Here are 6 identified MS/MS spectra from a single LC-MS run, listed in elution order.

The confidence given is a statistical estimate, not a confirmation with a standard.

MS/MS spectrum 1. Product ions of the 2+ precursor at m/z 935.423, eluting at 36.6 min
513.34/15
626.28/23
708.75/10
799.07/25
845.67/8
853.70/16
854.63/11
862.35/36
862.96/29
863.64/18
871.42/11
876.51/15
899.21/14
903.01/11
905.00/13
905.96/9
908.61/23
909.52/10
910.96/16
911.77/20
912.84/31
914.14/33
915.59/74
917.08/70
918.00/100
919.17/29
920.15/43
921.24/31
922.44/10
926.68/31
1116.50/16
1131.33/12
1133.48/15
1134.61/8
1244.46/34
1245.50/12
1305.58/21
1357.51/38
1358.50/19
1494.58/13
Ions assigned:
513.34  y4
626.28  y5
876.51  y7
1133.48  y9
1305.58  y11
799.07  y13^2+
863.64  y14^2+
1131.33  b10
1244.46  b11
1357.51  b12
1494.58  b13
862.35  b15^2+
1116.50  y9-17
926.68  prec-18^2+
1134.61  y9 isotope
1245.50  b11 isotope
1358.50  b12 isotope
Proposed sequence: GSEYQGDQEHIIHNDK (99%)
Bonds covered: 10 of 15

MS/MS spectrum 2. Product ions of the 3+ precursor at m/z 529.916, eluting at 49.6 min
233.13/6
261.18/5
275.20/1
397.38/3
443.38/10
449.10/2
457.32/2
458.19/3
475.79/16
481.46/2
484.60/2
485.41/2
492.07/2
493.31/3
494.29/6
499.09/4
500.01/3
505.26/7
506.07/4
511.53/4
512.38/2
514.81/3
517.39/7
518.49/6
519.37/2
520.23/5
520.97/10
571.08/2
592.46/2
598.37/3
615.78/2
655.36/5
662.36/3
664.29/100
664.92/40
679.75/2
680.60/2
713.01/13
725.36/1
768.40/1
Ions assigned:
664.29  y12^2+
443.38  y12^3+
713.01  y13^2+
475.79  y13^3+
261.18  b2
233.13  a2
Proposed sequence: YPPGFYTGADDEKK (90%)
Bonds covered: 2 of 13

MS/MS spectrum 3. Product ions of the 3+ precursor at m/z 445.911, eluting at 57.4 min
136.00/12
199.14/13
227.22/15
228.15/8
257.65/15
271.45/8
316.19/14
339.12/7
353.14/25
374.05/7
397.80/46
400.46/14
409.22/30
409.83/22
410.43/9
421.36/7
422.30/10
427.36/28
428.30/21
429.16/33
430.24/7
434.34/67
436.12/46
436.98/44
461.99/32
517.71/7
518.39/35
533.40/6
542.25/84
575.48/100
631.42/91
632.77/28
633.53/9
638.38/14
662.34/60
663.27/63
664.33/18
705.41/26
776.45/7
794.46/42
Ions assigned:
518.39  y4
631.42  y5
316.19  y5^2+
794.46  y6
397.80  y6^2+
429.16  b4
542.25  b5
705.41  b6
353.14  b6^2+
409.83  b7^2+
776.45  y6-18
136.00  imm. Y
430.24  b4 isotope
Proposed sequence: KADNIYIEEIK (90%)
Bonds covered: 4 of 10

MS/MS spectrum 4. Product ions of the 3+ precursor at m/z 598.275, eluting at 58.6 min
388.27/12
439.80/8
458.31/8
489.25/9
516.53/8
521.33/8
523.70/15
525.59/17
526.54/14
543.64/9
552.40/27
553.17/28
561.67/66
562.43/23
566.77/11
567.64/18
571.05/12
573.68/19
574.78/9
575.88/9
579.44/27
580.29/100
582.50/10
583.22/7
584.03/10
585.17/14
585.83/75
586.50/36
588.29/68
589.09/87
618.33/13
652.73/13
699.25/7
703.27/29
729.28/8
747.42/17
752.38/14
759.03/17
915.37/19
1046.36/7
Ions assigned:
388.27  y4
489.25  y5
618.33  y6
747.42  y7
439.80  y8^2+
521.33  y9^2+
752.38  b6
915.37  b7
458.31  b7^2+
1046.36  b8
523.70  b8^2+
588.29  b9^2+
652.73  b10^2+
703.27  b11^2+
579.44  b9-18^2+
Proposed sequence: KEYPYAYMEETPGSK (90%)
Bonds covered: 6 of 14

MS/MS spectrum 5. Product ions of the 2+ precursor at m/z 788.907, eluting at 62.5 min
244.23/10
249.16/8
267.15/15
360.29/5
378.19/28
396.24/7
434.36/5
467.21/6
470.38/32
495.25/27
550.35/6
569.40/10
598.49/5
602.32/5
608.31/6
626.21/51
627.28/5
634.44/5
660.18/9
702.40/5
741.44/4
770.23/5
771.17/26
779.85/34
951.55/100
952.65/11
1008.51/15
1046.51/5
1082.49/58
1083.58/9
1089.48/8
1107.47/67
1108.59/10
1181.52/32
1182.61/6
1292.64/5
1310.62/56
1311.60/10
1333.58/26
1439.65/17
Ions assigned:
244.23  y2
470.38  y4
569.40  y5
741.44  y7
951.55  y9
1082.49  y10
1181.52  y11
1310.62  y12
1439.65  y13
267.15  b2
396.24  b3
495.25  b4
626.21  b5
1008.51  b9
1107.47  b10
1333.58  b12
1292.64  y12-18
249.16  b2-18
378.19  b3-18
608.31  b5-18
1089.48  b10-18
467.21  a4
598.49  a5
779.85  prec-18^2+
627.28  b5 isotope
952.65  y9 isotope
1083.58  y10 isotope
1108.59  b10 isotope
1182.61  y11 isotope
1311.60  y12 isotope
Proposed sequence: HEEVMPLTAVPEPK (99%)
Bonds covered: 9 of 13

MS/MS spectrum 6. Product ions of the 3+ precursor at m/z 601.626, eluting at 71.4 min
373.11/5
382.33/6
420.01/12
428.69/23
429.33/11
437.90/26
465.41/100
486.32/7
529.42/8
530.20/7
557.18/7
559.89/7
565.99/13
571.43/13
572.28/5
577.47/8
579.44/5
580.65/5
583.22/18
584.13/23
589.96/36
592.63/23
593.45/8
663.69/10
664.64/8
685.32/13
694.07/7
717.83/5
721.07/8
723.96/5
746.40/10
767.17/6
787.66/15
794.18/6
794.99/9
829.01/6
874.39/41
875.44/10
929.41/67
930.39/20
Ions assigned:
685.32  y5
929.41  y7
465.41  y7^2+
529.42  y8^2+
787.66  y13^2+
429.33  b4
746.40  b7
874.39  b8
437.90  b8^2+
486.32  b9^2+
559.89  b10^2+
428.69  b8-18^2+
875.44  b8 isotope
930.39  y7 isotope
Proposed sequence: KTAQDDSQPFFEYVK (99%)
Bonds covered: 6 of 14

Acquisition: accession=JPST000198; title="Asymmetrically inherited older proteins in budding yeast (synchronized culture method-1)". Origin (species): Saccharomyces cerevisiae. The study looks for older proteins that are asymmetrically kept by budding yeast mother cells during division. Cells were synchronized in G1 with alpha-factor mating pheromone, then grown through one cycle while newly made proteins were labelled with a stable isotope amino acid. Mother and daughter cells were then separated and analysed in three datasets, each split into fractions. Sample details: material: daughter cells; treatment: alpha-factor synchronization; time: one cell cycle after G1 release; fraction: fraction 5. Cleaved with trypsin. Source instrument: LTQ Orbitrap. Low-resolution MS/MS; allow 0.5 m/z on fragment masses.